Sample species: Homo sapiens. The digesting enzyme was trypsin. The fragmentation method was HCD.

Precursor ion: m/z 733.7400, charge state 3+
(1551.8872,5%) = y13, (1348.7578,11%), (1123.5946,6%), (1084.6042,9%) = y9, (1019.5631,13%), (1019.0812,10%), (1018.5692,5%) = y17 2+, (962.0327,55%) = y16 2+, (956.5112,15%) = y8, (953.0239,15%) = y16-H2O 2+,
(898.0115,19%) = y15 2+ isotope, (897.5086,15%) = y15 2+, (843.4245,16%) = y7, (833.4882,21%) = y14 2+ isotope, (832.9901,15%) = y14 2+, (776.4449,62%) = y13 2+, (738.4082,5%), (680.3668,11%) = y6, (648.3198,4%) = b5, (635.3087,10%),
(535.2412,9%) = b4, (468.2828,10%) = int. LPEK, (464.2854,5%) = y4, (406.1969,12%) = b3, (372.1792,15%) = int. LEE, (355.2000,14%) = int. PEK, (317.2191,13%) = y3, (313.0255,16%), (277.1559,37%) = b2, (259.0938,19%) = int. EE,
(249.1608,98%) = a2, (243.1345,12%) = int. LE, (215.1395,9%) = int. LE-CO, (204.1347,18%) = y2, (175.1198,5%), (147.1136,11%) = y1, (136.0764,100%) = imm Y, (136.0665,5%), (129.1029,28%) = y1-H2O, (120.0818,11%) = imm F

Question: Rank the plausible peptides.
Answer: YLEELPEKLKLYSEFLGK [99%]

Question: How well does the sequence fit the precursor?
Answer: The m/z should be 733.7364 in theory, so the error is +4.9 ppm.